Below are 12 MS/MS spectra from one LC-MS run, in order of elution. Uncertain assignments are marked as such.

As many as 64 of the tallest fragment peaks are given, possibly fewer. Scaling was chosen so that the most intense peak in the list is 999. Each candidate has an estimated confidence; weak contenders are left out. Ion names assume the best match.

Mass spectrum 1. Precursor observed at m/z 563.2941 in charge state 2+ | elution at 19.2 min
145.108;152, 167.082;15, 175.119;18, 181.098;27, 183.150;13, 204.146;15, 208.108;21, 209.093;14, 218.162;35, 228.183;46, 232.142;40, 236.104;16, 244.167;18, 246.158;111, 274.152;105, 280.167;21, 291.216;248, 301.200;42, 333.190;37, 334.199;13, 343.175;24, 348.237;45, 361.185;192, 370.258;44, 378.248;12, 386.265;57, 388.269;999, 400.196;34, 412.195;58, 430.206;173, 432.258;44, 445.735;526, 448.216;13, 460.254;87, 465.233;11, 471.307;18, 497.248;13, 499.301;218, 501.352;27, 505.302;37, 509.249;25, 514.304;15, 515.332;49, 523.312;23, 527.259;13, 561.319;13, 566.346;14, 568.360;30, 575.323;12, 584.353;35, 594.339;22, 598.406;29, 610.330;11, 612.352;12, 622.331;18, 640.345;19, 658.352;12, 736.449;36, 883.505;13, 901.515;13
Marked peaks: 291.216 -> y1, 388.269 -> y2, 501.352 -> y3, 598.406 -> y4, 274.152 -> b1, 361.185 -> b2, 370.258 -> y2-18, 343.175 -> b2-18, 430.206 -> b3-98, 527.259 -> b4-98, 640.345 -> b5-98, 246.158 -> a1, 333.190 -> a2, 514.304 -> prec-98^2
Candidate: (itraq4)-ESS(ph)PLPK(itraq4) - almost certain
Elemental formula: C41[13C]6H81N10[15N]2O17P; Cleavages seen: 6 of 6; Observed mass: 1124.574 Da

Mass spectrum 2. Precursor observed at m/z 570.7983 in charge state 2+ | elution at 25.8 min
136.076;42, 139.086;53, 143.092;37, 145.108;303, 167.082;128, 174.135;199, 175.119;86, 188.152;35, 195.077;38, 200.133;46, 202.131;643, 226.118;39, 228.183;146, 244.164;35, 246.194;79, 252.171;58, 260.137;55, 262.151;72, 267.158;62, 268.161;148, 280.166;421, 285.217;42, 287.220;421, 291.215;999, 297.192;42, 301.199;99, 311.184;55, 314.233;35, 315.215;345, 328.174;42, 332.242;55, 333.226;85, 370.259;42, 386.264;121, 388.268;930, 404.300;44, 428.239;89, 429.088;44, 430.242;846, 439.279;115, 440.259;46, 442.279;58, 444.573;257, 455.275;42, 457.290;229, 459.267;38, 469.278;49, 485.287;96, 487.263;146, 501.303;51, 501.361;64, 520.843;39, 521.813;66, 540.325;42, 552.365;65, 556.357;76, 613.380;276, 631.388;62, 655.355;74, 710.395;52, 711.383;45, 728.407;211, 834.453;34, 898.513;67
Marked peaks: 291.215 -> y1, 388.268 -> y2, 202.131 -> b1, 301.199 -> b2, 485.287 -> b4, 370.259 -> y2-18, 457.290 -> y3-98, 655.355 -> b6-98, 174.135 -> a1, 521.813 -> prec-98^2, 145.108 -> whole tag
Candidate: (itraq4)-GVSPTS(ph)PK(itraq4) - about even; (itraq4)-GVSPTPS(ph)K(itraq4) - less likely; (itraq4)-GVSPT(ph)PSK(itraq4) - less likely
Observed mass: 1139.582 Da

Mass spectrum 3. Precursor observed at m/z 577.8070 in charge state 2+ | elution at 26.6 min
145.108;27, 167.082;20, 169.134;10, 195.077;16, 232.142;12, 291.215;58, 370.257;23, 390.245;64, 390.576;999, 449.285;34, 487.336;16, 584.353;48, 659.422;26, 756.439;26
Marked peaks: 291.215 -> y1, 449.285 -> y3, 659.422 -> y5, 232.142 -> b1, 145.108 -> whole tag
Candidate: (itraq4)-SPS(ph)PLTGK(itraq4) - highly likely
Elemental formula: C42[13C]6H84N11[15N]2O17P; Cleavages seen: 4 of 7; Observed mass: 1153.599 Da

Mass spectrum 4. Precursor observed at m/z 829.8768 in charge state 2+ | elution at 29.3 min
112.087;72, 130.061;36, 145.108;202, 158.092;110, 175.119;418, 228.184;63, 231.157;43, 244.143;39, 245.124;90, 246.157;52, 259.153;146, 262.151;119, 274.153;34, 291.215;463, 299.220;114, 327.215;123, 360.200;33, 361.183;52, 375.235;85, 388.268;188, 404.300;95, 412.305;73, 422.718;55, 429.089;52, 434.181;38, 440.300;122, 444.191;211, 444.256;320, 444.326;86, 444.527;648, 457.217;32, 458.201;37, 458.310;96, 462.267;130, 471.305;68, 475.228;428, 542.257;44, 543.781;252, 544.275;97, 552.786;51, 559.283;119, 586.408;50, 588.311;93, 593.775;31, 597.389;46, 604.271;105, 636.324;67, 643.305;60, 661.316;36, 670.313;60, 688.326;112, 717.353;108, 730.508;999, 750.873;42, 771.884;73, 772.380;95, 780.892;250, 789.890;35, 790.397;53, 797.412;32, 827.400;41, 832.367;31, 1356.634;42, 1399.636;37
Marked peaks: 175.119 -> y1, 262.151 -> y2, 375.235 -> y3, 259.153 -> b1, 360.200 -> b2, 475.228 -> b3, 588.311 -> b4, 717.353 -> b5, 158.092 -> y1-17, 244.143 -> y2-18, 245.124 -> y2-17, 444.256 -> y4-98, 559.283 -> y5-98, 688.326 -> y6-98, 422.718 -> y7-98^2, 543.781 -> y9-98^2, 457.217 -> b3-18, 458.201 -> b3-17, 593.775 -> b9-98^2, 231.157 -> a1, 780.892 -> prec-98^2, 112.087 -> R-17 immonium, 145.108 -> whole tag
Candidate: (itraq4)-NTDLEREDS(ph)ISR - almost certain
Elemental formula: C60[13C]3H108N20[15N]O29P; Cleavages seen: 8 of 11; Observed mass: 1657.739 Da

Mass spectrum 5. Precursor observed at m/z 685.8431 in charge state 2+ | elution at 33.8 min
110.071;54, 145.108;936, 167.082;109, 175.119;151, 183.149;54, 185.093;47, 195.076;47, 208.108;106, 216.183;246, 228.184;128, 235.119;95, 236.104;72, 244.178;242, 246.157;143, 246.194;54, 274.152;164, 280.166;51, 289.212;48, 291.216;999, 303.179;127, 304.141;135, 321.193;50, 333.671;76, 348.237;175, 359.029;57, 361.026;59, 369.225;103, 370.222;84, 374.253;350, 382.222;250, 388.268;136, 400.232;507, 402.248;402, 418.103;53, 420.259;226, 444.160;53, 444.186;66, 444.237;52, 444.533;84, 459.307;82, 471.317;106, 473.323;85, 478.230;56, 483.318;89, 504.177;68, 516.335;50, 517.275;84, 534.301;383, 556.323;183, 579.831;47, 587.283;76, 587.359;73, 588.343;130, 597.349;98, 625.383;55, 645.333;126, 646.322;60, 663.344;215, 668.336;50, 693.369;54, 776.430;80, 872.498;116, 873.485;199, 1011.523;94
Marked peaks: 291.216 -> y1, 420.259 -> y2, 534.301 -> y3, 663.344 -> y4, 776.430 -> y5, 873.485 -> y6, 244.178 -> b1, 402.248 -> y2-18, 517.275 -> y3-17, 645.333 -> y4-18, 646.322 -> y4-17, 400.232 -> b3-98, 216.183 -> a1, 145.108 -> whole tag
Candidate: (itraq4)-VSS(ph)PLENEK(itraq4) - highly likely; (itraq4)-VS(ph)SPLENEK(itraq4) - less likely
Elemental formula: C50[13C]6H96N13[15N]2O22P; Cleavages seen: 7 of 8; Observed mass: 1369.672 Da

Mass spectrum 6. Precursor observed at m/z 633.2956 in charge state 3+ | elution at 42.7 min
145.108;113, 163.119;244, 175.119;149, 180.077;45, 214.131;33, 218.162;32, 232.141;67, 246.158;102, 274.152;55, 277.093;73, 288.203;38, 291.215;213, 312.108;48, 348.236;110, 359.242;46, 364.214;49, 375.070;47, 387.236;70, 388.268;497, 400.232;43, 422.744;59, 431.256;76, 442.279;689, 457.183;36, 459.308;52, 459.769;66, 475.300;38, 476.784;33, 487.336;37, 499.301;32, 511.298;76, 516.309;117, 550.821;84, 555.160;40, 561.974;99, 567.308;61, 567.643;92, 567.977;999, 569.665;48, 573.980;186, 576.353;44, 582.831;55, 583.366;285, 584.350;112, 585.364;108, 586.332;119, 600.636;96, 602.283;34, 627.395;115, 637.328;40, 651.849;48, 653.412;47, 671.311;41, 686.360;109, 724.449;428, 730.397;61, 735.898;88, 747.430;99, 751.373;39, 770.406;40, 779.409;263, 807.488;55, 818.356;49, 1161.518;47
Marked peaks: 175.119 -> y1, 246.158 -> y2, 511.298 -> y5, 431.256 -> y8^2, 459.769 -> y9^2, 516.309 -> y10^2, 232.141 -> b1, 747.430 -> y7-17, 422.744 -> y8-17^2, 550.821 -> y11-98^2, 651.849 -> y13-98^2, 400.232 -> b3-98, 818.356 -> b14-17^2, 600.636 -> prec-98^3, 145.108 -> whole tag
Candidate: (itraq4)-SVS(ph)SDS(ph)LGPPRPAPAR - more likely than not; (itraq4)-S(ph)VSSDS(ph)LGPPRPAPAR - less likely
Observed mass: 1896.865 Da

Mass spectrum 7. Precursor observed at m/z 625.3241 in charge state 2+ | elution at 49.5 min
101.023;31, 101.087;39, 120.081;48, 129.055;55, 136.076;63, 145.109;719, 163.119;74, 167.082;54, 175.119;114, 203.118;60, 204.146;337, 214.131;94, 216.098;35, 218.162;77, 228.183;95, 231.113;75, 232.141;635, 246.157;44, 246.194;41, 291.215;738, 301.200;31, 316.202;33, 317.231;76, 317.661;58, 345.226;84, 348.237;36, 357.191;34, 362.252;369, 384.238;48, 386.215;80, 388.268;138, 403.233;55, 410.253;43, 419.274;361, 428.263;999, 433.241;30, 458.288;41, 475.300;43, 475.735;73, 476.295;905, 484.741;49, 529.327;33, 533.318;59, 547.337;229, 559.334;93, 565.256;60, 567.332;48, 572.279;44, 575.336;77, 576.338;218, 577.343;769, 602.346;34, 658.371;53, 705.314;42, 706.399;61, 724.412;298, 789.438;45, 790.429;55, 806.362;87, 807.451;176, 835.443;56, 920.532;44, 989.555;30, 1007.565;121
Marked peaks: 291.215 -> y1, 362.252 -> y2, 419.274 -> y3, 476.295 -> y4, 577.343 -> y5, 724.412 -> y6, 232.141 -> b1, 345.226 -> b2, 458.288 -> y4-18, 559.334 -> y5-18, 706.399 -> y6-18, 807.451 -> y7-98, 920.532 -> y8-98, 428.263 -> b3-98, 575.336 -> b4-98, 790.429 -> b7-98, 204.146 -> a1, 317.231 -> a2, 576.338 -> prec-98^2, 216.098 -> internal-TGG, 120.081 -> F immonium, 145.109 -> whole tag
Candidate: (itraq4)-SLT(ph)FTGGAK(itraq4) - almost certain
Elemental formula: C47[13C]6H89N12[15N]2O18P; Cleavages seen: 8 of 8; Observed mass: 1248.634 Da

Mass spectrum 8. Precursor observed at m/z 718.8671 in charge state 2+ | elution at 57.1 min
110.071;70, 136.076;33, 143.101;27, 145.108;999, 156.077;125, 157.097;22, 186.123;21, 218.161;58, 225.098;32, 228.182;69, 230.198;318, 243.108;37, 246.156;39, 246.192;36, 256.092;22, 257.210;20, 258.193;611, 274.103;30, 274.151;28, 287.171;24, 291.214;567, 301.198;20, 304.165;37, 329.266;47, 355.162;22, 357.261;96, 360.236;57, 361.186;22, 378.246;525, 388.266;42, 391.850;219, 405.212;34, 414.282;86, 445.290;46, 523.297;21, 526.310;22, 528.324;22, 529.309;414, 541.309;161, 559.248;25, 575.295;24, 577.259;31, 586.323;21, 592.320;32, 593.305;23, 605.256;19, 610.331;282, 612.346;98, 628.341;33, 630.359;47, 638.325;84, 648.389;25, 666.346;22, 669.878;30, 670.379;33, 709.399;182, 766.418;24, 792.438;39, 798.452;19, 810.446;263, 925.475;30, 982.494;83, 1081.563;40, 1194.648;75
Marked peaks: 291.214 -> y1, 378.246 -> y2, 541.309 -> y3, 258.193 -> b1, 357.261 -> b2, 414.282 -> b3, 529.309 -> b4, 630.359 -> b5, 360.236 -> y2-18, 523.297 -> y3-18, 610.331 -> y4-98, 709.399 -> y5-98, 810.446 -> y6-98, 925.475 -> y7-98, 982.494 -> y8-98, 1081.563 -> y9-98, 612.346 -> b5-18, 798.452 -> b7-98, 230.198 -> a1, 329.266 -> a2, 669.878 -> prec-98^2, 157.097 -> internal-VG, 256.092 -> internal-GDT-18, 274.103 -> internal-GDT, 136.076 -> Y immonium, 145.108 -> whole tag, 670.379 -> prec-98^2 M+1
Candidate: (itraq4)-LVGDTVS(ph)YSK(itraq4) - almost certain
Elemental formula: C55[13C]6H102N13[15N]2O22P; Cleavages seen: 8 of 9; Observed mass: 1435.720 Da

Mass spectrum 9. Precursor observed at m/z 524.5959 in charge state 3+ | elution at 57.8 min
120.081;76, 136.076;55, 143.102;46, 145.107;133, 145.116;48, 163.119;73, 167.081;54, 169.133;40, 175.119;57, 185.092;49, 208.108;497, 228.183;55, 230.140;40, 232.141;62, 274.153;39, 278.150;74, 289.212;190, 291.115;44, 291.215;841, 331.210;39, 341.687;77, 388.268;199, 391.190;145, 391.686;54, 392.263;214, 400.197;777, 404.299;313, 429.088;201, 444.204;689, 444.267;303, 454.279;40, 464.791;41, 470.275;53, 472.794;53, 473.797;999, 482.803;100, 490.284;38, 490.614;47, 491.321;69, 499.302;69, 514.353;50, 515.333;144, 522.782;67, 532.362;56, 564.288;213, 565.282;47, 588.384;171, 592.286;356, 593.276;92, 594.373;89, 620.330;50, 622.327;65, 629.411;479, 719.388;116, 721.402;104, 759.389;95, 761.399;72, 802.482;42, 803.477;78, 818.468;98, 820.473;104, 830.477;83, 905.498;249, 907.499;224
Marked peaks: 291.215 -> y1, 404.299 -> y2, 532.362 -> y3, 629.411 -> y4, 564.288 -> y8^2, 274.153 -> b1, 592.286 -> b4, 515.333 -> y3-17, 120.081 -> F immonium
Candidate: (itraq4)-ENGFSS(ph)PPQIK(itraq4) - highly likely; (itraq4)-ENGFS(ph)SPPQIK(itraq4) - less likely
Elemental formula: C61[13C]6H107N16[15N]2O23P; Cleavages seen: 7 of 10; Observed mass: 1570.766 Da

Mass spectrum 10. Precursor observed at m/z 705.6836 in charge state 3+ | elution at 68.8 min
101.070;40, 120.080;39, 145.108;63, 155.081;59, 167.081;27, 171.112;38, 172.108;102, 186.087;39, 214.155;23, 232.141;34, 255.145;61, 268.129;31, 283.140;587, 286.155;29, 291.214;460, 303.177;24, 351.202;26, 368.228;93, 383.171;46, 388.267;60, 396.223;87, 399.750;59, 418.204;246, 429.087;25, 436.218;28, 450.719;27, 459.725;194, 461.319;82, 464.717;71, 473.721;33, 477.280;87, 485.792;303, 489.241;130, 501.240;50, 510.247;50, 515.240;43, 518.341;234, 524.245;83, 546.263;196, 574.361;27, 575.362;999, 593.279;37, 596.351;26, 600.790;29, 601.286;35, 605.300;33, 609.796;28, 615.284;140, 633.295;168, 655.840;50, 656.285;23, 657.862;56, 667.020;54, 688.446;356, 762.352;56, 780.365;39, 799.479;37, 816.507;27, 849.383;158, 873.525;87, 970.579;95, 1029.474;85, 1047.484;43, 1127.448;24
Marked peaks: 291.214 -> y1, 461.319 -> y3, 518.341 -> y4, 575.362 -> y5, 688.446 -> y6, 816.507 -> y7, 873.525 -> y8, 970.579 -> y9, 485.792 -> y9^2, 232.141 -> b1, 303.177 -> b2, 418.204 -> b3, 489.241 -> b4, 546.263 -> b5, 633.295 -> b6, 780.365 -> b7, 799.479 -> y7-17, 477.280 -> y9-17^2, 615.284 -> b6-18, 762.352 -> b7-18, 849.383 -> b8-98, 1047.484 -> b10-98, 1127.448 -> b10-18, 605.300 -> a6, 155.081 -> internal-PG, 171.112 -> internal-IG, 186.087 -> internal-GQ, 283.140 -> internal-PGQ, 396.223 -> internal-PGQI, 101.070 -> Q immonium, 120.080 -> F immonium, 145.108 -> whole tag
Candidate: (itraq4)-SADAGSFS(ph)PTPGQIGGAVK(itraq4) - almost certain
Elemental formula: C83[13C]6H144N23[15N]2O32P; Cleavages seen: 15 of 18; Observed mass: 2114.029 Da

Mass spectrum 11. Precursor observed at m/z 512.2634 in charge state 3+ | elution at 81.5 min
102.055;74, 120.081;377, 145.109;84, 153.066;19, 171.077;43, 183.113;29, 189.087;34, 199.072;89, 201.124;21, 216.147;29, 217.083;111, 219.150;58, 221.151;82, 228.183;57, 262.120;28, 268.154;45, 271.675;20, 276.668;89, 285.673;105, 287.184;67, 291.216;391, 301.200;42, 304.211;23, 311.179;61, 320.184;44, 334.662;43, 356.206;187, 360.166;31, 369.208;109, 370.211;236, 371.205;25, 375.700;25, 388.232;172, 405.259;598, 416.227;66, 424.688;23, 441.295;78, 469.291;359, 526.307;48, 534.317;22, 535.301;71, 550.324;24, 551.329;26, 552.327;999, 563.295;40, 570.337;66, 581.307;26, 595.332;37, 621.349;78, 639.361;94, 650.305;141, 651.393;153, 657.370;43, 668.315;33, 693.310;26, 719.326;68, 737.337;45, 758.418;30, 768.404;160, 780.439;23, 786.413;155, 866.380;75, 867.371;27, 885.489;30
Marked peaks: 291.216 -> y1, 405.259 -> y2, 552.327 -> y3, 276.668 -> y3^2, 651.393 -> y4, 780.439 -> y5, 216.147 -> b1, 287.184 -> b2, 668.315 -> b5, 388.232 -> y2-17, 534.317 -> y3-18, 535.301 -> y3-17, 268.154 -> y3-17^2, 356.206 -> b3-98, 469.291 -> b4-98, 570.337 -> b5-98, 650.305 -> b5-18, 657.370 -> b6-98, 737.337 -> b6-18, 786.413 -> b7-98, 866.380 -> b7-18, 885.489 -> b8-98, 171.077 -> internal-TS-18, 189.087 -> internal-TS, 199.072 -> internal-SE-18, 217.083 -> internal-SE, 262.120 -> internal-FN, 102.055 -> E immonium, 120.081 -> F immonium, 145.109 -> whole tag
Candidate: (itraq4)-AAS(ph)ITSEVFNK(itraq4) - almost certain
Elemental formula: C59[13C]6H108N15[15N]2O23P; Cleavages seen: 8 of 10; Observed mass: 1533.768 Da

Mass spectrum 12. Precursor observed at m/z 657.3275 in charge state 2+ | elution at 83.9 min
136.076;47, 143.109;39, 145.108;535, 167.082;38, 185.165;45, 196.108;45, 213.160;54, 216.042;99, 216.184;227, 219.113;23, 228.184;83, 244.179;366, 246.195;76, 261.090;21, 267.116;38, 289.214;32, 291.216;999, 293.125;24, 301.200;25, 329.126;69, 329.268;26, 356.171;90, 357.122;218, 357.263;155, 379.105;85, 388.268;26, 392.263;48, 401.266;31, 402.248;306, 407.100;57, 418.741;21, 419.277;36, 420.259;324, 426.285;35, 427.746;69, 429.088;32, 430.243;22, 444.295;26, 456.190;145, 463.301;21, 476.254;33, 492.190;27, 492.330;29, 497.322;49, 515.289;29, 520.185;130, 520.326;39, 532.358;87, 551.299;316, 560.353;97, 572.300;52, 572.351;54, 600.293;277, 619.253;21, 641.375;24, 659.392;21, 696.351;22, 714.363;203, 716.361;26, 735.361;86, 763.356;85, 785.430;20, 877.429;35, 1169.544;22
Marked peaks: 291.216 -> y1, 420.259 -> y2, 551.299 -> y3, 714.363 -> y4, 244.179 -> b1, 357.263 -> b2, 600.293 -> b3, 763.356 -> b4, 402.248 -> y2-18, 696.351 -> y4-18, 216.184 -> a1, 329.268 -> a2, 572.300 -> a3, 735.361 -> a4, 261.090 -> internal-ME, 329.126 -> internal-LY(ph)-28, 357.122 -> internal-LY(ph), 379.105 -> internal-Y(ph)Y-28, 407.100 -> internal-Y(ph)Y, 520.185 -> internal-LY(ph)Y, 136.076 -> Y immonium, 216.042 -> Y(ph) immonium
Candidate: (itraq4)-VLY(ph)YMEK(itraq4) - almost certain
Elemental formula: C53[13C]6H93N10[15N]2O17PS; Cleavages seen: 6 of 6; Observed mass: 1312.640 Da

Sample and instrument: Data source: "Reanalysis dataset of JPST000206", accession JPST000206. Sample source (organism): Homo sapiens. Quantitative phosphoproteomics comparing a metastatic clone of the colorectal cancer cell line HCT116 with its non-metastatic parent clone. The sample: strain: HCT116; material: cells; extract: IMAC phosphopeptide enrichment; itraq mix: metastatic clone (116, 117) and non-metastatic parent clone (114, 115). Digested with trypsin. Spectrometer: LTQ Orbitrap Velos.